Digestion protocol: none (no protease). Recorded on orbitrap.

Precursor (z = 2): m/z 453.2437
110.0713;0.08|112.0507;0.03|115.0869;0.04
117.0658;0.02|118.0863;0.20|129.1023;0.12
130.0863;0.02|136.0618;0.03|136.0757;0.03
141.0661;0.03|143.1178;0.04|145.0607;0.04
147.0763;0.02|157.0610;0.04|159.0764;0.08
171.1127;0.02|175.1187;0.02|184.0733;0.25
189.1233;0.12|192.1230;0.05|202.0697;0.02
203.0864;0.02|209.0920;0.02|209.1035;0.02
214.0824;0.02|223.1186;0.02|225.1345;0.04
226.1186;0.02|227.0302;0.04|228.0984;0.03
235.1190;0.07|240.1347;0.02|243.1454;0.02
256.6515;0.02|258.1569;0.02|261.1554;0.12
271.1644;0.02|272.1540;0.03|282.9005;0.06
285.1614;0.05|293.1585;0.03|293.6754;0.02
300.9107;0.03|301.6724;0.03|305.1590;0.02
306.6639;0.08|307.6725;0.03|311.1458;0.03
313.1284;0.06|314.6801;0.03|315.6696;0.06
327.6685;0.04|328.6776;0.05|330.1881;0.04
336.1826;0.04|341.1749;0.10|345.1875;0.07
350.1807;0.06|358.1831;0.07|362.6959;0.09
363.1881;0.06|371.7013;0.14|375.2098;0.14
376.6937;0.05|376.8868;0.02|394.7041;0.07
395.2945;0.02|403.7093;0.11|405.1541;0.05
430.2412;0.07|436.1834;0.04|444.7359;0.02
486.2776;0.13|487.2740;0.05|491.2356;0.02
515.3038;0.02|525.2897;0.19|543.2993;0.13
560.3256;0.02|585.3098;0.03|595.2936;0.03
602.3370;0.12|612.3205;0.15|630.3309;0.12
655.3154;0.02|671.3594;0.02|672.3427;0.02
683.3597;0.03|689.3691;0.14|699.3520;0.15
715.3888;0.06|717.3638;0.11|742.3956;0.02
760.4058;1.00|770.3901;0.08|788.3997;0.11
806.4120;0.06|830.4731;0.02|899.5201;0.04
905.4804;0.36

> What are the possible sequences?
SRNKGSSAV
Posterior probability: 99%

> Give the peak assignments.
y1: 118.0863
y2-H2O: 171.1127
y2: 189.1233
b5^2: 272.1540
b6-H2O^2: 306.6639
b6^2: 315.6696
a3: 330.1881
b7-H2O^2: 350.1807
b3: 358.1831
y4: 363.1881
b8^2: 394.7041
b4: 486.2776
a5: 515.3038
b5-H2O: 525.2897
b5: 543.2993
a6: 602.3370
b6-H2O: 612.3205
b6: 630.3309
a7: 689.3691
b7-H2O: 699.3520
b7: 717.3638
a8: 760.4058
b8-H2O: 770.3901
b8: 788.3997
p: 905.4804

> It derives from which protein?
Interferon regulatory factor 1 (IRF1, P10914), residues 98 to 106.

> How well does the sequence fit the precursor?
The m/z should be 453.2436 in theory, so the error is +0.2 ppm.

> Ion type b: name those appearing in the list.
b3, b4, b5, b6, b7 and b8.

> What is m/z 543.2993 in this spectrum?
The m/z 543.2993 peak is b5, meaning the first 5 residues (SRNKG), charge 1+.